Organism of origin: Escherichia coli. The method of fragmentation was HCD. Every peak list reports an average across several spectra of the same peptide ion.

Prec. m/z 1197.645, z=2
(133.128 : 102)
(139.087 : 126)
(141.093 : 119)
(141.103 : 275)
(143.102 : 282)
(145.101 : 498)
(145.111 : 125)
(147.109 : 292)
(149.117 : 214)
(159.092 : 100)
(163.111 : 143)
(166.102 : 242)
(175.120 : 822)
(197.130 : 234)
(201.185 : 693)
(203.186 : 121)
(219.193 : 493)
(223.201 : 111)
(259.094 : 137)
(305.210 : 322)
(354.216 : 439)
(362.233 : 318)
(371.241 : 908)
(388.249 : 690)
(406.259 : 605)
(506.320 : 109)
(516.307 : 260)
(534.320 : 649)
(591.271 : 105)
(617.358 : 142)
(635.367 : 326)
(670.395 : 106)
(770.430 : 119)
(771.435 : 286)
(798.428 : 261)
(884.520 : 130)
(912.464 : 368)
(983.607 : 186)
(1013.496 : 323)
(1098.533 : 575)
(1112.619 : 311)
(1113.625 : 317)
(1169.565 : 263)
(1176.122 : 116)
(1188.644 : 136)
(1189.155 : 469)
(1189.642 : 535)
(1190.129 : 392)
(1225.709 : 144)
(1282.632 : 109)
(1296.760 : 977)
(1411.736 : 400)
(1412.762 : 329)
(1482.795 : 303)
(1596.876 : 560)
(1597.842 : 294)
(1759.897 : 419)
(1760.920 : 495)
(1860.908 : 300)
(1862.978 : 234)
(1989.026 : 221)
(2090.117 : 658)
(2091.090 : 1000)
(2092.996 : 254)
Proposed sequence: [+304.2054]-TQTYNADAIEVLTGLEPVR [99%]
Modified residues: an iTRAQ 8-plex tag on the N-terminus
Bonds covered: 14 of 18
Source protein: DNA topoisomerase 4 subunit B (parE, P20083)
Residues: 2-20
Species: Escherichia coli
Order not shown by the fragments: A6-D7, G14-E16, P17-V18
Marked peaks:
1296.760,y12
371.241,y3
175.120,y1
534.320,b2
406.259,b1
1098.533,b7
1596.876,y15
1189.642,parent-NH3^2 13C
1760.920,y16 13C
1189.155,parent-NH3^2
354.216,y3-NH3
1759.897,y16
1411.736,b10
1190.129,parent-NH3^2 13C2
912.464,b5
1412.762,b10 13C
635.367,b3
305.210,cleaved tag
1113.625,y10 13C
1112.619,y10
1482.795,y14
1860.908,y17
771.435,y7
1169.565,b8
798.428,b4
516.307,b2-H2O
197.130,int. PV
1989.026,y18
983.607,y9
1225.709,y11
617.358,b3-H2O
1188.644,parent-H2O^2
884.520,y8
770.430,a4
506.320,a2
1282.632,b9
670.395,y6